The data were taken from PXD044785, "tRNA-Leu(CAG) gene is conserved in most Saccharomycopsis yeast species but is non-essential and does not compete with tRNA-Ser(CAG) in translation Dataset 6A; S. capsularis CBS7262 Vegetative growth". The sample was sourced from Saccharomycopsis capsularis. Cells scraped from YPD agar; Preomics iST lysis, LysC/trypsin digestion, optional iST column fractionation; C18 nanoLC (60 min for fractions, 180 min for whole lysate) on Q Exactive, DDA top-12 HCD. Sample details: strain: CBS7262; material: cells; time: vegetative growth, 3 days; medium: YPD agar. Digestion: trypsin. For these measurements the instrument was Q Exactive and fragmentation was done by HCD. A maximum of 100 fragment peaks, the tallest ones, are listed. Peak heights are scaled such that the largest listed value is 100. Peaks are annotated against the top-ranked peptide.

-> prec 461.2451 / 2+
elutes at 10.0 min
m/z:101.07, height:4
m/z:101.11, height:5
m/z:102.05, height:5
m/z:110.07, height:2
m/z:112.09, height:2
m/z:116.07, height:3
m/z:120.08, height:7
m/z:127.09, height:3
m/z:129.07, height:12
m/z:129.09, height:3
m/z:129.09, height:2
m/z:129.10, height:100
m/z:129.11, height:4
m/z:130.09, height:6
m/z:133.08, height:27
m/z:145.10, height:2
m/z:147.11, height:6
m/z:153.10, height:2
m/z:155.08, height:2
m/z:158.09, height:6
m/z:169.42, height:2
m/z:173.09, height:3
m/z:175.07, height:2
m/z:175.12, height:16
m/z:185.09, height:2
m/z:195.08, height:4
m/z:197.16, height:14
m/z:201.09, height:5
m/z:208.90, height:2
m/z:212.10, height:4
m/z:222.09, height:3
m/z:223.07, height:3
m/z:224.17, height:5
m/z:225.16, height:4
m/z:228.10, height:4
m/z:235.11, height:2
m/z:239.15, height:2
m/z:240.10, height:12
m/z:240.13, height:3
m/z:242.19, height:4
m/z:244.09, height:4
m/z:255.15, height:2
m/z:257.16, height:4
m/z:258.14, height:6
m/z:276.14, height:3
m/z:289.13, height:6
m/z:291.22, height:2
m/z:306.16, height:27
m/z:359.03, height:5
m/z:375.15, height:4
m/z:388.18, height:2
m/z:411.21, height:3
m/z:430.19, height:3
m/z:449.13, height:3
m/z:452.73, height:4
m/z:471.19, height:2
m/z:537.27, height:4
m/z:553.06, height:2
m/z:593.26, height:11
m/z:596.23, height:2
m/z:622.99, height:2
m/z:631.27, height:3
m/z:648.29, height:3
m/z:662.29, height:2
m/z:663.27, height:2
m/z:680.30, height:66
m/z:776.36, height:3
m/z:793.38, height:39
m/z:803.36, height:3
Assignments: a1 at 101.11; imm E at 102.05; imm R-NH3 at 112.09; imm R at 129.11; y1-NH3 at 158.09; y1 at 175.12; b2-H2O at 224.17; b2-NH3 at 225.16; b2 at 242.19; y2-NH3 at 289.13; y2 at 306.16; internal-SSAE at 375.15; parent-NH3++ at 452.73; y5 at 593.26; y6-H2O at 662.29; y6-NH3 at 663.27; y6 at 680.30; y7-NH3 at 776.36; y7 at 793.38
Candidate peptides: {"KLSSAEMR": "98%"}
Chemical formula: C37H68N12O13S; Backbone bonds with an ion: 5 of 7; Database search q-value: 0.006; Protein match: Translation elongation factor EF-3 (DASC09_002270, A0AAV5QDZ7); Order taken from the database: S4-E6